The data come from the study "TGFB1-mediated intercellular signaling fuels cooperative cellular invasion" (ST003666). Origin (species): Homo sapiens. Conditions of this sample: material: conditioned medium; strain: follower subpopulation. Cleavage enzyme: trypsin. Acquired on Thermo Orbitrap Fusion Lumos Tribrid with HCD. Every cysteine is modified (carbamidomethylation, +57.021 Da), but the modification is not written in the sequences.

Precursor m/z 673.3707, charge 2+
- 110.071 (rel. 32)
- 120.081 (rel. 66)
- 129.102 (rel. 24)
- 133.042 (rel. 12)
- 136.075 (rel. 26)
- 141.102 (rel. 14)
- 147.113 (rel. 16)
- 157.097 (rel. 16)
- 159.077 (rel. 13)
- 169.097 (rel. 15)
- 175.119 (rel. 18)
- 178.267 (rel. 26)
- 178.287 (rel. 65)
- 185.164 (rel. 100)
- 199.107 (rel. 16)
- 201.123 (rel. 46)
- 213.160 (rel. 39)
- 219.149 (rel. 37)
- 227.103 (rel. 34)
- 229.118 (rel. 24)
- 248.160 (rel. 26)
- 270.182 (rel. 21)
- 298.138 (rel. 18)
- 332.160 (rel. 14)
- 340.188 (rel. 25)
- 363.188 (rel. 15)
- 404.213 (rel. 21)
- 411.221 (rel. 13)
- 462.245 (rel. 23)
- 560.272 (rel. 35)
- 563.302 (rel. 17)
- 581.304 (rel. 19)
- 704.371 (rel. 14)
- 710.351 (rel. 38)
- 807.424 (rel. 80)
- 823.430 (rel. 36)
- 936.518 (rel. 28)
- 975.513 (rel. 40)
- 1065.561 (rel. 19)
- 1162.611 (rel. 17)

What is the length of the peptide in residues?
A total of 13 residues.

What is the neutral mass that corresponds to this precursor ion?
That works out to 1344.727 Da: (m/z − 1.00728) × 2.

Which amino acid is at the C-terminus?
Lysine, symbol K.

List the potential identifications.
1) LVGTPAPFSIDTK (confident)

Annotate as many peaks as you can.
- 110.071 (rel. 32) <?>
- 120.081 (rel. 66) <Imm-F>
- 129.102 (rel. 24) <y1-H2O+>
- 133.042 (rel. 12) <?>
- 136.075 (rel. 26) <?>
- 141.102 (rel. 14) <?>
- 147.113 (rel. 16) <y1+>
- 157.097 (rel. 16) <?>
- 159.077 (rel. 13) <?>
- 169.097 (rel. 15) <?>
- 175.119 (rel. 18) <?>
- 178.267 (rel. 26) <?>
- 178.287 (rel. 65) <?>
- 185.164 (rel. 100) <a2+>
- 199.107 (rel. 16) <?>
- 201.123 (rel. 46) <?>
- 213.160 (rel. 39) <b2+>
- 219.149 (rel. 37) <?>
- 227.103 (rel. 34) <?>
- 229.118 (rel. 24) <?>
- 248.160 (rel. 26) <y2+>
- 270.182 (rel. 21) <b3+>
- 298.138 (rel. 18) <?>
- 332.160 (rel. 14) <PFS internal>
- 340.188 (rel. 25) <?>
- 363.188 (rel. 15) <y3+>
- 404.213 (rel. 21) <y7++>
- 411.221 (rel. 13) <?>
- 462.245 (rel. 23) <?>
- 560.272 (rel. 35) <PFSID internal>
- 563.302 (rel. 17) <y5+>
- 581.304 (rel. 19) <?>
- 704.371 (rel. 14) <?>
- 710.351 (rel. 38) <?>
- 807.424 (rel. 80) <y7+>
- 823.430 (rel. 36) <?>
- 936.518 (rel. 28) <?>
- 975.513 (rel. 40) <y9+>
- 1065.561 (rel. 19) <?>
- 1162.611 (rel. 17) <?>

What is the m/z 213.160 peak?
The identity of the m/z 213.160 peak is b2+: the first 2 residues (LV), charge 1+.

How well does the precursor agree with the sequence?
The calculated m/z is 673.3717, so the error is -1.5 ppm.

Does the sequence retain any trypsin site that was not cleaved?
No missed cleavages.

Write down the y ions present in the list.
y1, y2, y3, y5, y7 and y9.